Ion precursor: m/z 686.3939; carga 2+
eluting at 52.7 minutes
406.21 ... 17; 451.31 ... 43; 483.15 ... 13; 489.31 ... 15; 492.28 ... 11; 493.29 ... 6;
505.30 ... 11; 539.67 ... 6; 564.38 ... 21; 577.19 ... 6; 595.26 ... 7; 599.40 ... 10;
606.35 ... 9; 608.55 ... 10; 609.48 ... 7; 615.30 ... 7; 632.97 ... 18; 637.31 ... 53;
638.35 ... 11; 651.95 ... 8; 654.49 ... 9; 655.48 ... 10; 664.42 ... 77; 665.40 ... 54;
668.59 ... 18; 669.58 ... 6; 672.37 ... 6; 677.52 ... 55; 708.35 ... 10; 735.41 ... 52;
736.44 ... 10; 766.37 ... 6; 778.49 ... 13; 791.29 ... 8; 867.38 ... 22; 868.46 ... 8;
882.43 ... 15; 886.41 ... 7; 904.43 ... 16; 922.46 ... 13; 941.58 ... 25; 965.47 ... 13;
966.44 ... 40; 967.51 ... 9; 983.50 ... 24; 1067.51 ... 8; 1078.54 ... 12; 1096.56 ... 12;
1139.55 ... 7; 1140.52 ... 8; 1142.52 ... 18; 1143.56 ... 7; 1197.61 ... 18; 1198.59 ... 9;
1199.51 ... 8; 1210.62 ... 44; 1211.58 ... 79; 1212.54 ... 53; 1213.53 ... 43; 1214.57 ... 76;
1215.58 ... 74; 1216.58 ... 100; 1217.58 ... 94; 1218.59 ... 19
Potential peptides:
1. (+304.21)-TVTEFTITR (confident, 99%)
PTMs: a TMTpro tag on the N-terminus; Monoisotopic mass: 1370.7730 Da; Precursor error: +0.2 ppm; Share of listed intensity explained: 27%; Cleavages seen: 8 of 8; From protein: Tenascin-R (TNR, Q92752); Protein positions: 914-922; Cleavage: one end was not made by the enzyme; Residues whose order the peaks leave open: none
Identified fragments: 677.52 parent-H2O^2; 637.31 y5; 735.41 b4; 966.44 y8; 983.50 b6; 867.38 y7; 1197.61 b8; 406.21 b1; 882.43 b5; 965.47 b6-H2O; 1078.54 b7-H2O; 1096.56 b7; 638.35 y5 isotope; 505.30 b2; 736.44 b4 isotope; 606.35 b3; 967.51 y8 isotope; 1198.59 b8 isotope; 868.46 y7 isotope; 766.37 y6

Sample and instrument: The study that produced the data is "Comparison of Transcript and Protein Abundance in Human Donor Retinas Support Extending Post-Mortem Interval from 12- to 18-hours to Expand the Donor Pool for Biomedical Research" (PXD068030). In terms of species, the sample is from Homo sapiens. Conditions of this sample: material: retina (macular punch inferior to fovea); mixed in multiplex: post-mortem interval 12 h and 18 h, 7 donors; fraction: high pH fraction 23% acetonitrile. Enzyme: trypsin. Tandem mass spectra were obtained on Orbitrap Eclipse by means of CID fragmentation. MS2 resolution: low (0.5 m/z tolerance).